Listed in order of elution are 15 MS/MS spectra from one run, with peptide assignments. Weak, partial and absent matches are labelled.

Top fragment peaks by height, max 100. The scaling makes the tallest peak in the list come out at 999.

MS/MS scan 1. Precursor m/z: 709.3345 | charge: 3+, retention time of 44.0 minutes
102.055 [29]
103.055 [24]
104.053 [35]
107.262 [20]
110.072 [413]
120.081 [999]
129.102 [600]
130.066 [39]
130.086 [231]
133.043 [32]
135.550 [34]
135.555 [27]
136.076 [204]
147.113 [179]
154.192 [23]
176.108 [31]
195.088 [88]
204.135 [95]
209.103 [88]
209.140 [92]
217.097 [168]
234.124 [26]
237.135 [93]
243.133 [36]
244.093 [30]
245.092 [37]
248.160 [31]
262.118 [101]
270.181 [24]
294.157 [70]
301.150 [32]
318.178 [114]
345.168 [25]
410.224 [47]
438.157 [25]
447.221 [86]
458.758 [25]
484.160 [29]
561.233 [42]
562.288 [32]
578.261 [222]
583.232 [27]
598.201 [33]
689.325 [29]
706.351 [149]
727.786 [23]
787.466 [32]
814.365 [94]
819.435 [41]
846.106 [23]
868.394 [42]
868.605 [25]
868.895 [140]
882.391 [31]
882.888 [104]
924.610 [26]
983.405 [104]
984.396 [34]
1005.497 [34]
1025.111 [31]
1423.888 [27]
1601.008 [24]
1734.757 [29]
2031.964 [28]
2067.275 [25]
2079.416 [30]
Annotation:
147.113,y1 +K
204.135,y2 +G
318.178,y3 +N
447.221,y4 +E
578.261,y5 +M
706.351,y6 +K
819.435,y7 +I
410.224,y7^2+
1005.497,y9 +AD
262.118,b2 +FN
129.102,y1-H2O
130.086,y1-NH3
301.150,y3-NH3
561.233,y5-NH3
689.325,y6-NH3
345.168,y6-NH3^2+
245.092,b2-NH3
234.124,a2
195.088,int. GH
209.140,int. HV-CO
237.135,int. HV
244.093,int. NE
294.157,int. GHV
484.160,int. EC(cam)GH
102.055,Imm-E
104.053,Imm-M
110.072,Imm-H
120.081,Imm-F
133.043,Imm-C(cam)
136.076,Imm-Y
Peptide: FNEC(cam)GHVLYADIKMENGK picked at isotope +1
Confidence: very high, 99%
Could also be: -
PTMs: carbamidomethylation on C4 | Elemental formula: C92H141N25O29S2 | Order taken from the database: F1-N2, E3-Y9, A10-D11

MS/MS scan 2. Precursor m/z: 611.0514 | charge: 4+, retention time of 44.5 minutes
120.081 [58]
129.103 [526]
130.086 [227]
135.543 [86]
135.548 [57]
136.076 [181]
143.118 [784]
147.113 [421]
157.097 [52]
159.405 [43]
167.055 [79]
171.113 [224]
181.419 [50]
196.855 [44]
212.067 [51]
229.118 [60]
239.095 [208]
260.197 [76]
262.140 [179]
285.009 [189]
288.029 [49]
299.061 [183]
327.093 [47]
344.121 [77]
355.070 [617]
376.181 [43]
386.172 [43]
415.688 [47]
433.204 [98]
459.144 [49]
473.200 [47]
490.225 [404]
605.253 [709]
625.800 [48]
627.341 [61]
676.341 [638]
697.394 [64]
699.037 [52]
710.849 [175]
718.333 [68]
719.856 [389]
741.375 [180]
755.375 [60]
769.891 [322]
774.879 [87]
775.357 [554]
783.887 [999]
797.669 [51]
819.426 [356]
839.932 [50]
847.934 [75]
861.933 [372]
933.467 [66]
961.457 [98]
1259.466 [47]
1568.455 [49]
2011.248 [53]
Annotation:
147.113,y1 +K
262.140,y2 +D
376.181,y3 +N
433.204,y4 +G
490.225,y5 +G
605.253,y6 +D
718.333,y7 +L
775.357,y8 +G
171.113,b2 +GL
697.394,b6
676.341,b11^2+
719.856,b12^2+ +S
755.375,b13^2+ +A
783.887,b14^2+ +G
861.933,b16^2+ +VG
129.103,y1-H2O
130.086,y1-NH3
473.200,y5-NH3
710.849,b12-H2O^2+
774.879,b14-H2O^2+
143.118,a2
157.097,int. GV
229.118,int. LD
344.121,int. DGGN
136.076,Imm-Y
Peptide: GLQRLEYRGYDSAGVGLDGGNDK picked at isotope +1
Confidence: very high, 99%
Could also be: -
PTMs: none | Elemental formula: C103H162N32O37 | Order taken from the database: G1-L2, Q3-E6, Y7-D11

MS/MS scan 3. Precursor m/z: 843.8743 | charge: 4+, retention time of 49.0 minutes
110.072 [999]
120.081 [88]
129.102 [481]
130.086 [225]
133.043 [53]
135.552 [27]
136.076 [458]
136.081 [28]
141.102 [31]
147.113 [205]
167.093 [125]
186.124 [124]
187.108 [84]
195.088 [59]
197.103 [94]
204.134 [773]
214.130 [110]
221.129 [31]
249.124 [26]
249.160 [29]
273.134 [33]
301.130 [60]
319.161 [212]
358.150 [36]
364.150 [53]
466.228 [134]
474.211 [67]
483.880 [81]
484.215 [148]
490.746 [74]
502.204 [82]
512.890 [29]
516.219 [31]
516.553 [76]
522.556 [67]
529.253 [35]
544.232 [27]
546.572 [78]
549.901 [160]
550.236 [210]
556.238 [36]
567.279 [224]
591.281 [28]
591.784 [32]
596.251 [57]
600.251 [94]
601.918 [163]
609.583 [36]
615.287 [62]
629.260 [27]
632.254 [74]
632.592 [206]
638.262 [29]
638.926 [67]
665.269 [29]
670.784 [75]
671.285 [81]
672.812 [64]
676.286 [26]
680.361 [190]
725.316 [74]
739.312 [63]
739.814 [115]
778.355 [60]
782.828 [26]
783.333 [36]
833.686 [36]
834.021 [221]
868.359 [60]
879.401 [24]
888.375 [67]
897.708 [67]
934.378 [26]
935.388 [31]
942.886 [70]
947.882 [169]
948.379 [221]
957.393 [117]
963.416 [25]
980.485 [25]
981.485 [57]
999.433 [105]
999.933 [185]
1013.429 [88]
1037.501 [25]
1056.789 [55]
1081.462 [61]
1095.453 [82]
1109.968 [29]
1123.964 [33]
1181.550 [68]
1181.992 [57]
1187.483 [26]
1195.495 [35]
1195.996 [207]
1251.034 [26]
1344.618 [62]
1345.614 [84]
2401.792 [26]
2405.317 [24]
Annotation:
147.113,y1 +K
204.134,y2 +G
319.161,y3 +D
466.228,y4 +F
567.279,y5 +T
680.361,y6 +I
980.485,y8 +HY
490.746,y8^2+
1037.501,y9 +G
1181.550,y11 +GS
591.281,y11^2+
1344.618,y12 +Y
672.812,y12^2+
214.130,b2 +GR
529.253,b4 +WE
670.784,b10^2+
739.312,b11^2+ +H
782.828,b12^2+ +S
638.262,b15^3+ +TC(cam)S
1013.429,b16^2+ +I
1195.495,b20^2+
129.102,y1-H2O
130.086,y1-NH3
186.124,y2-H2O
187.108,y2-NH3
197.103,b2-NH3
947.882,b15-H2O^2+
948.379,b15-NH3^2+
167.093,int. GH-CO
195.088,int. GH
221.129,int. TF-CO
249.124,int. TF
273.134,int. HY-CO
301.130,int. HY
358.150,int. GHY
364.150,int. TFD
110.072,Imm-H
120.081,Imm-F
133.043,Imm-C(cam)
136.076,Imm-Y
591.784,y11^2+ M+1
671.285,b10^2+ M+1
739.814,b11^2+ M+1
783.333,b12^2+ M+1
981.485,y8 M+1
1195.996,b20^2+ M+1
1345.614,y12 M+1
Peptide: GRWEC(cam)TRYAC(cam)HSTC(cam)SIYGSGHYITFDGK picked at isotope +3
Confidence: very high, 99%
Could also be: -
PTMs: carbamidomethylation on C5, carbamidomethylation on C10 and carbamidomethylation on C14 | Elemental formula: C145H209N43O45S3 | Order taken from the database: G1-R2, W3-E4, C5-C10, T13-S15, G18-S19, H21-Y22

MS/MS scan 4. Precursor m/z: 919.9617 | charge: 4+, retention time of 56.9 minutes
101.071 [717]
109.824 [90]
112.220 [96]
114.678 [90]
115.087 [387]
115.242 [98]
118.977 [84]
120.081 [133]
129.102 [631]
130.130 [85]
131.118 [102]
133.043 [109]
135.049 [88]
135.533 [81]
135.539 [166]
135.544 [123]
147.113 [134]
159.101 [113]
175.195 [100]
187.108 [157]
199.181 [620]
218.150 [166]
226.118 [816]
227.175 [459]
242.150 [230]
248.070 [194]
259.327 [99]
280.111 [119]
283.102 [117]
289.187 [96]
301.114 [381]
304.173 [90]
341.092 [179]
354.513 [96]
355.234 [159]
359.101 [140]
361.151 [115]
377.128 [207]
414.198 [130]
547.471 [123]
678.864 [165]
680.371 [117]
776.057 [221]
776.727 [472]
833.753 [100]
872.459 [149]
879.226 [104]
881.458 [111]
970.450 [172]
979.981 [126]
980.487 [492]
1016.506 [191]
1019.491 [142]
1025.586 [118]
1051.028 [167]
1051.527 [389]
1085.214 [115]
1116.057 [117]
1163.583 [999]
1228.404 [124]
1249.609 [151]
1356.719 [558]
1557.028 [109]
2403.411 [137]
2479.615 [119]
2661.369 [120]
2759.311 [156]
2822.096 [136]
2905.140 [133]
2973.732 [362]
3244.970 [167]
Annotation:
147.113,y1 +K
218.150,y2 +A
289.187,y3 +A
1356.719,y13
678.864,y13^2+
1051.028,y20^2+
1163.583,y22^2+ +PQ
776.057,y22^3+
1249.609,y24^2+ +GD
227.175,b2 +LL
355.234,b3 +Q
129.102,y1-H2O
199.181,a2
301.114,int. QGD
414.198,int. LQGD
101.071,Imm-Q
120.081,Imm-F
133.043,Imm-C(cam)
1051.527,y20^2+ M+1
Peptide: LLQSC(cam)FSVLQGDPQAASEEEKPTAQRSEGIQAAK picked at isotope +3
Confidence: high, 90%
Could also be: -
PTMs: carbamidomethylation on C5 | Elemental formula: C155H253N45O56S | Order taken from the database: S4-Q10, G11-D12, P13-Q14, A15-K21, P22-Q31

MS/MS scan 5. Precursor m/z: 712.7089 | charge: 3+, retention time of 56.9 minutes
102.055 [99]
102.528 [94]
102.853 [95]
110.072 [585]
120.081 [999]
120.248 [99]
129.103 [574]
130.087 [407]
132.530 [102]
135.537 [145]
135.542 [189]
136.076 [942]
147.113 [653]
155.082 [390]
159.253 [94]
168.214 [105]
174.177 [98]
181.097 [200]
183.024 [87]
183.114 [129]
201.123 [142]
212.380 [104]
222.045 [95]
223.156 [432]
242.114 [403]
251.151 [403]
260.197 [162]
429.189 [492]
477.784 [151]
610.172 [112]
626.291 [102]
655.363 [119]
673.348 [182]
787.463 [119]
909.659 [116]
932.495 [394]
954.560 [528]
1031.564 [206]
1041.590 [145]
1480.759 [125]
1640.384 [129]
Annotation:
147.113,y1 +K
260.197,y2 +L
932.495,y7
1031.564,y8 +V
1480.759,y12
429.189,b3 +YQH
655.363,b5 +LI
129.103,y1-H2O
130.087,y1-NH3
223.156,int. HL-CO
251.151,int. HL
102.055,Imm-E
110.072,Imm-H
120.081,Imm-F
136.076,Imm-Y
Peptide: YQHLITNSFVEC(cam)NRLLK picked at isotope +1
Confidence: high, 90%
Could also be: -
PTMs: carbamidomethylation on C12 | Elemental formula: C95H151N27O27S | Order taken from the database: Y1-H3, T6-F9, E11-L15

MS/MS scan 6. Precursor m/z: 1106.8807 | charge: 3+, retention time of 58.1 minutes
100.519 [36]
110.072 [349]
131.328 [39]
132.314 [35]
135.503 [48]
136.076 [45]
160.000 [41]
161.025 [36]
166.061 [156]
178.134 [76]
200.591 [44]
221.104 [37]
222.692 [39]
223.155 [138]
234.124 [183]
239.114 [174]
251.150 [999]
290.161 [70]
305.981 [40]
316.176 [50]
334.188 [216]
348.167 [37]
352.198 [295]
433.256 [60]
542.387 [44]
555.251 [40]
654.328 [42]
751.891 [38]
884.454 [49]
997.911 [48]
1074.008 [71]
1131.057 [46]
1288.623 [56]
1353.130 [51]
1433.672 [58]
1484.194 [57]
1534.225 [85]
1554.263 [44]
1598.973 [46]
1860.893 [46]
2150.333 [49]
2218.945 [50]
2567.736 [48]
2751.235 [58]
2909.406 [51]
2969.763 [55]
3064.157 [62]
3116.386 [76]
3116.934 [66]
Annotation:
1074.008,y17^2+
1433.672,y23^2+
251.150,b2 +LH
352.198,b3 +T
334.188,b3-H2O
433.256,b4-H2O
223.155,a2
221.104,int. HT-H2O
239.114,int. HT
110.072,Imm-H
136.076,Imm-Y
Peptide: LHTVYQSVELPETHQMLRQTC(cam)RDFAEK picked at isotope +2
Confidence: low, 60%
Could also be: none of these (low, 40%)

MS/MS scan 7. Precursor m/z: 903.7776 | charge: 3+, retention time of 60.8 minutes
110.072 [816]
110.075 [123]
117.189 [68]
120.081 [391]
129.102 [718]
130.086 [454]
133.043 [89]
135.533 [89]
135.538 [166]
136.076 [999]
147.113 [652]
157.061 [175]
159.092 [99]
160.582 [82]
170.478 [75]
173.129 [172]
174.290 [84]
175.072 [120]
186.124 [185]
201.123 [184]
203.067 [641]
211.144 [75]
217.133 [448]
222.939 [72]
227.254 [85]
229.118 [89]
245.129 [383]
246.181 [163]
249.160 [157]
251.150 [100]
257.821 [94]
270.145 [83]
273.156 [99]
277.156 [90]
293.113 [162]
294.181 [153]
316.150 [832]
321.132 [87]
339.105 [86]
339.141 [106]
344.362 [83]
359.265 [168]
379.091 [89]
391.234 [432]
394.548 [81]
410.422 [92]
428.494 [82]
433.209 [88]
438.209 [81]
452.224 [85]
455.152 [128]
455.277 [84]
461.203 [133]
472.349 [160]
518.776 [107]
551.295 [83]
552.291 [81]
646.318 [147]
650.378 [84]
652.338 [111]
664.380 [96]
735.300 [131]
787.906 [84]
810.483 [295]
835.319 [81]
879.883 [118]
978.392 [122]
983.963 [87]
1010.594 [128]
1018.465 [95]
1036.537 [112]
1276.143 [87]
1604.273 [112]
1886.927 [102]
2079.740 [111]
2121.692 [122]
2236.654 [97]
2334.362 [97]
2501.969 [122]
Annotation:
147.113,y1 +K
246.181,y2 +V
359.265,y3 +I
472.349,y4 +L
810.483,y7 +NSH
455.277,y8^2+ +V
1010.594,y9 +T
203.067,b2 +SD
316.150,b3 +L
129.102,y1-H2O
130.086,y1-NH3
461.203,b4-H2O
175.072,a2
321.132,int. NSH-H2O
339.141,int. NSH
438.209,int. VNSH
452.224,int. NSHL
110.072,Imm-H
136.076,Imm-Y
Peptide: SDLYENEYDRNADLTVNSHLIVK picked at isotope +1
Confidence: high, 90%
Could also be: -
PTMs: none | Elemental formula: C117H182N32O42 | Order taken from the database: S1-D2, Y4-L14, N17-H19

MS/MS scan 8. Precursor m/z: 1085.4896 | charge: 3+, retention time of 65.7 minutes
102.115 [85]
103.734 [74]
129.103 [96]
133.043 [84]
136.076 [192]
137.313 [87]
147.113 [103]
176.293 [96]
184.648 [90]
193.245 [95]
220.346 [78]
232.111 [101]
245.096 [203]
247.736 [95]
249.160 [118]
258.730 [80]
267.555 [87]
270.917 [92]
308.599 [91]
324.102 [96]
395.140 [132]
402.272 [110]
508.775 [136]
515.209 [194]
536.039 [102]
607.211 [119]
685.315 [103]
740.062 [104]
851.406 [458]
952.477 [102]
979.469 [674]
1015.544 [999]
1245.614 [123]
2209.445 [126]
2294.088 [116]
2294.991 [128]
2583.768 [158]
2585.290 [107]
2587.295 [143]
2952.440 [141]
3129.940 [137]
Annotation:
147.113,y1 +K
402.272,y4 +AAI
1015.544,y11
851.406,b7
979.469,b8 +Q
129.103,y1-H2O
249.160,a2
324.102,int. YC(cam)
395.140,int. C(cam)AY
515.209,int. PSAGSD
133.043,Imm-C(cam)
136.076,Imm-Y
Peptide: YLGRMTEQPMM(ox)C(cam)AYC(cam)VTEPSAGSDVAAIK picked at isotope +2
Confidence: very low, 30%
Could also be: YLGRMTEQPM(ox)MC(cam)AYC(cam)VTEPSAGSDVAAIK picked at isotope +2 (very low, 25%); none of these (low, 45%)
The site of the modification is ambiguous.

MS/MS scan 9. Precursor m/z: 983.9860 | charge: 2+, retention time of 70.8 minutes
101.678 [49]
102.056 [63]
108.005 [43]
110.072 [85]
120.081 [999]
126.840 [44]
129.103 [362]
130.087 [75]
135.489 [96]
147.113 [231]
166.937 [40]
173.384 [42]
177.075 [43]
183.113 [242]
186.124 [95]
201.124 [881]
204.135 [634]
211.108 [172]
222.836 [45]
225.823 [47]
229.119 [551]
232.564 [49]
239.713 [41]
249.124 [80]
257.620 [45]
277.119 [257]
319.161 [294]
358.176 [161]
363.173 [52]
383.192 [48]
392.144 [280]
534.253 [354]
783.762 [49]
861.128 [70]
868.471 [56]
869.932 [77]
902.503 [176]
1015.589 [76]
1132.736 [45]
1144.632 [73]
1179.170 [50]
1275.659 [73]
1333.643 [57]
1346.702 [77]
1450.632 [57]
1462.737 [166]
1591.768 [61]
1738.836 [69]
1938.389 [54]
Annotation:
147.113,y1 +K
204.135,y2 +G
319.161,y3 +D
534.253,y5 +SQ
902.503,y8 +RLV
1015.589,y9 +I
1144.632,y10 +E
1275.659,y11 +M
1346.702,y12 +A
229.119,b2 +EV
1333.643,b11
129.103,y1-H2O
130.087,y1-NH3
186.124,y2-H2O
211.108,b2-H2O
358.176,b3-H2O
102.056,a1
201.124,a2
249.124,int. FE-CO
277.119,int. FE
392.144,int. FED
120.081,Imm-F
Peptide: EVFEDAMEIRLVSQDGK picked at isotope +1
Confidence: very high, 99%
Could also be: -
PTMs: none | Elemental formula: C84H136N22O30S | Order taken from the database: E1-V2, F3-D5, R10-L11, S13-Q14

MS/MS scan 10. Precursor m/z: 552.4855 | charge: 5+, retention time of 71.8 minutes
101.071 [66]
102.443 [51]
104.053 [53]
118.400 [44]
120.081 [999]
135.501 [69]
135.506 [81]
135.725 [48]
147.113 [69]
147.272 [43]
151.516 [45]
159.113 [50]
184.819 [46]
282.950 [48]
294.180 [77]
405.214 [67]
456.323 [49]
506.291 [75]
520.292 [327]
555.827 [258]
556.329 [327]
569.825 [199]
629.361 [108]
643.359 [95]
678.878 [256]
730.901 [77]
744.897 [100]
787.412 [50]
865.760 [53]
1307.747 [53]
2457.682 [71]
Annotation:
147.113,y1 +K
294.180,y2 +F
520.292,b9^2+
569.825,b10^2+ +V
643.359,b11^2+ +F
678.878,b12^2+ +A
405.214,y3-H2O
101.071,Imm-Q
104.053,Imm-M
120.081,Imm-F
Peptide: KRPQRATSNVFAMFDQSQIQEFK picked at isotope +2
Confidence: high, 90%
Could also be: -
PTMs: none | Elemental formula: C121H190N36O36S | Order taken from the database: K1-N9, M13-E21

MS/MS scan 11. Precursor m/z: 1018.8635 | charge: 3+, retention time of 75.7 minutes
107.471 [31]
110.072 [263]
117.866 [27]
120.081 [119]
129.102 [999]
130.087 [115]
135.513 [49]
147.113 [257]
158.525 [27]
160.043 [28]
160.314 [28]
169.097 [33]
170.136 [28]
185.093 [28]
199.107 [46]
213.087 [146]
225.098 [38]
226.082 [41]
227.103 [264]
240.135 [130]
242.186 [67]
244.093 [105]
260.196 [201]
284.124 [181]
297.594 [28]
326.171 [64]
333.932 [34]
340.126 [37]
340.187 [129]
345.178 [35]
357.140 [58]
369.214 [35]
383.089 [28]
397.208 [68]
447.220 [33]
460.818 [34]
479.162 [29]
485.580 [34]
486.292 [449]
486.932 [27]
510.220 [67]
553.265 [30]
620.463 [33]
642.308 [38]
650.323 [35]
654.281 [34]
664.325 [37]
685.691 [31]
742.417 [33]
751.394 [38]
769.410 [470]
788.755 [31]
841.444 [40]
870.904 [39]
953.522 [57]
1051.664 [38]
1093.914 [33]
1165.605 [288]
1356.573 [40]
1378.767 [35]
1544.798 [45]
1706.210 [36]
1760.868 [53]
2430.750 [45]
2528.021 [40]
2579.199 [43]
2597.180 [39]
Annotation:
147.113,y1 +K
260.196,y2 +L
486.292,y4 +PE
769.410,y7 +PGE
953.522,y9 +LA
1165.605,y11 +PD
244.093,b2 +EN
1544.798,b13
1760.868,b15 +SE
129.102,y1-H2O
130.087,y1-NH3
242.186,y2-H2O
751.394,y7-H2O
226.082,b2-H2O
340.126,b3-H2O
654.281,b6-H2O
284.124,int. PGE
326.171,int. PDL
340.187,int. PEL
345.178,int. SEK
397.208,int. PDLA
510.220,int. PGEPE
120.081,Imm-F
Peptide: ENNSQVFLRETLISEKPDLAPGEPELK picked at isotope +1
Confidence: high, 90%
Could also be: -
PTMs: none | Elemental formula: C134H217N35O46 | Order taken from the database: E1-N2, N3-I13, S14-E15, P17-D18, L19-A20, P21-E23, P24-E25

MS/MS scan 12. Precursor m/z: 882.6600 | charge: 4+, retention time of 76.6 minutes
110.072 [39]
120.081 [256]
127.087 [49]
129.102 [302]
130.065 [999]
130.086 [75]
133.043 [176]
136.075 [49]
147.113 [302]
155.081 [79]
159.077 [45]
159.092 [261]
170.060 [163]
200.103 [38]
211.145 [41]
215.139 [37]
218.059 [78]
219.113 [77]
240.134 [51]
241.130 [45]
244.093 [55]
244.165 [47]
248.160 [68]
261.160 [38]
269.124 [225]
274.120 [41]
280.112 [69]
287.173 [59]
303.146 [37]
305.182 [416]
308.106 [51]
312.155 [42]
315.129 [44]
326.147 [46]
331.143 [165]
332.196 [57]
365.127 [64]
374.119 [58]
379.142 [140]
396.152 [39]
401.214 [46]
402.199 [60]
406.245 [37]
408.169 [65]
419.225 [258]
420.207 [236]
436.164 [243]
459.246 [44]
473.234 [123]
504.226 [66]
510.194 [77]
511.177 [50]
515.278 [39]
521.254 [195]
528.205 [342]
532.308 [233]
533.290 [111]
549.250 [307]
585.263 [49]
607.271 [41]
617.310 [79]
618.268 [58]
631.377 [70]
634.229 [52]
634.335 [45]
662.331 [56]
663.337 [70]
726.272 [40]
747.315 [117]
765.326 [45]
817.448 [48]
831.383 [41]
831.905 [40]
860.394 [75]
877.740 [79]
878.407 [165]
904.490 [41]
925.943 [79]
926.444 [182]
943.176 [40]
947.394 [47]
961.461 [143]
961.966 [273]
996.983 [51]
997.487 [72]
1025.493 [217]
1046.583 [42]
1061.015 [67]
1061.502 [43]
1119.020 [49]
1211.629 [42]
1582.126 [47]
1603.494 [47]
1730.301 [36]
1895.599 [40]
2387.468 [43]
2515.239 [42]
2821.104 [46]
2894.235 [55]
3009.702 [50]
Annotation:
147.113,y1 +K
248.160,y2 +T
305.182,y3 +G
419.225,y4 +N
532.308,y5 +L
631.377,y6 +V
817.448,y7 +W
904.490,y8 +S
521.254,y14^3+
831.905,y15^2+ +T
925.943,y17^2+ +ST
961.461,y18^2+ +A
996.983,y19^2+ +A
1025.493,y20^2+ +G
1061.015,y21^2+ +A
331.143,b3 +IGC(cam)
549.250,b5 +FA
662.331,b6 +L
878.407,b8 +SE
129.102,y1-H2O
130.086,y1-NH3
287.173,y3-H2O
401.214,y4-H2O
402.199,y4-NH3
515.278,y5-NH3
860.394,b8-H2O
303.146,a3
634.335,a6
200.103,int. AGA
244.093,int. DAG
315.129,int. DAGA
332.196,int. FAL
365.127,int. GC(cam)F
379.142,int. C(cam)FA
436.164,int. GC(cam)FA
120.081,Imm-F
133.043,Imm-C(cam)
159.092,Imm-W
663.337,b6 M+1
926.444,y17^2+ M+1
961.966,y18^2+ M+1
997.487,y19^2+ M+1
Peptide: IGC(cam)FALSEPGN(deam)GSDAGAASTTAREEGDSWVLNGTK picked at isotope +1
Confidence: low, 50%
Could also be: IGC(cam)FALSEPGNGSDAGAASTTAREEGDSWVLNGTK picked at isotope +2 (low, 40%)
The extra dalton could be deamidation or an isotope peak.

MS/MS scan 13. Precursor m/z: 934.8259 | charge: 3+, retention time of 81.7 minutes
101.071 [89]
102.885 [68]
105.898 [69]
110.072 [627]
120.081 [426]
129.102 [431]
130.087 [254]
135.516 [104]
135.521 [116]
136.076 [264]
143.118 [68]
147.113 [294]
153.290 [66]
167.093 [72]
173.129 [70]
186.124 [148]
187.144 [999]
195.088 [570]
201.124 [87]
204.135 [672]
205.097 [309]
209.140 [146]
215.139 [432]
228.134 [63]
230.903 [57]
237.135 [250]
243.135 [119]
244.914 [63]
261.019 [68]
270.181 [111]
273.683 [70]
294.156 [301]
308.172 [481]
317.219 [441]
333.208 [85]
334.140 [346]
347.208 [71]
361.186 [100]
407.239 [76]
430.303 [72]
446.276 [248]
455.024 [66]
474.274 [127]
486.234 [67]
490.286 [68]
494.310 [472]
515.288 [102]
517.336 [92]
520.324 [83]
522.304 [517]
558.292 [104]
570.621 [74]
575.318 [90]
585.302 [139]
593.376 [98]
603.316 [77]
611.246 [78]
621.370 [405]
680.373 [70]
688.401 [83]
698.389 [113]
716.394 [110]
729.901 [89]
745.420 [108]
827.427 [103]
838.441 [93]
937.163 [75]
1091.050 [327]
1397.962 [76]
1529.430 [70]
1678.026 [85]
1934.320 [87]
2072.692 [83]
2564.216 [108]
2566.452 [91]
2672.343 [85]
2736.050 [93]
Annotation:
147.113,y1 +K
204.135,y2 +G
317.219,y3 +L
430.303,y4 +L
517.336,y5 +S
688.401,y7 +GN
745.420,y8 +G
1091.050,y21^2+
215.139,b2 +TL
522.304,b5 +IGH
621.370,b6 +V
680.373,b12^2+
729.901,b13^2+ +V
129.102,y1-H2O
130.087,y1-NH3
186.124,y2-H2O
838.441,b15-NH3^2+
187.144,a2
494.310,a5
593.376,a6
167.093,int. GH-CO
173.129,int. SL-CO
195.088,int. GH
201.124,int. SL
205.097,int. FG
209.140,int. HV-CO
237.135,int. HV
243.135,int. EI
294.156,int. GHV
308.172,int. IGH
407.239,int. IGHV
101.071,Imm-Q
110.072,Imm-H
120.081,Imm-F
136.076,Imm-Y
Peptide: TLIGHVPDQREIVSFGSGYGGNSLLGK picked at isotope +1
Confidence: high, 90%
Could also be: -
PTMs: none | Elemental formula: C124H197N35O39 | Order taken from the database: T1-L2, I3-H5, P7-I12, S14-Y19, G21-N22

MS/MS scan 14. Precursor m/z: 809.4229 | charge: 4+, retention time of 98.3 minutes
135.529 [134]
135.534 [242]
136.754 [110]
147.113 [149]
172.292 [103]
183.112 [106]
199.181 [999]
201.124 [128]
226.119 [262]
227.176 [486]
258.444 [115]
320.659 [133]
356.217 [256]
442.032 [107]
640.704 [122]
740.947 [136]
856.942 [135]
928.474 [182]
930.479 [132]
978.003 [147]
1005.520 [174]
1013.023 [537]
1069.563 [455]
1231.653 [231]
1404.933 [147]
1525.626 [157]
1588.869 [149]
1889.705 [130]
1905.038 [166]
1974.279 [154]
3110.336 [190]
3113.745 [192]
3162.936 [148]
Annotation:
147.113,y1 +K
856.942,y14^2+
1013.023,y18^2+
1069.563,y19^2+ +L
1231.653,y22^2+ +PQV
227.176,b2 +LL
356.217,b3 +E
928.474,b18-NH3^2+
199.181,a2
226.119,int. PQ
Peptide: LLEVSDDPQVLAVAAHDVGEYVRHYPRGK picked at isotope +1
Confidence: high, 90%
Could also be: -
PTMs: none | Elemental formula: C144H225N41O44 | Order taken from the database: V4-D7, P8-V10, A12-A15, H16-G28

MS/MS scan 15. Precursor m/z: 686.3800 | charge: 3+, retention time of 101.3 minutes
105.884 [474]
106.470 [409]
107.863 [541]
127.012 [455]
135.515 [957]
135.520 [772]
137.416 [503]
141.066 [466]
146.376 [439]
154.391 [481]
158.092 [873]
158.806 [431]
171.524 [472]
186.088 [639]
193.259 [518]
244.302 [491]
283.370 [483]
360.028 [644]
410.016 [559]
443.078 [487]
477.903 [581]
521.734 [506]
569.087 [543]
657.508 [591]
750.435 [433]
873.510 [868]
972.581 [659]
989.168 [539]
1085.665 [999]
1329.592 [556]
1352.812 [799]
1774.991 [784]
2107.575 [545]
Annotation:
873.510,y8
972.581,y9 +V
1085.665,y10 +I
1352.812,y13 +PAV
186.088,b2 +NA
158.092,a2
Peptide: NAGTC(cam)LSPAVIVGLLREASK picked at isotope +1
Confidence: high, 90%
Could also be: -
PTMs: carbamidomethylation on C5 | Elemental formula: C88H154N26O28S | Order taken from the database: N1-A2, G3-S7, P8-V10, G13-K20

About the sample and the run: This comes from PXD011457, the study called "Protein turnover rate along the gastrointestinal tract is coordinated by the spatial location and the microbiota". In terms of species, the sample is from Mus musculus. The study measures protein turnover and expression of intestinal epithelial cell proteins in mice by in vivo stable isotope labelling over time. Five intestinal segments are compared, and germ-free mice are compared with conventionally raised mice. Recorded for this sample: fraction: SAX fraction pH 3. Proteins were proteolysed with trypsin. Fragmented by HCD.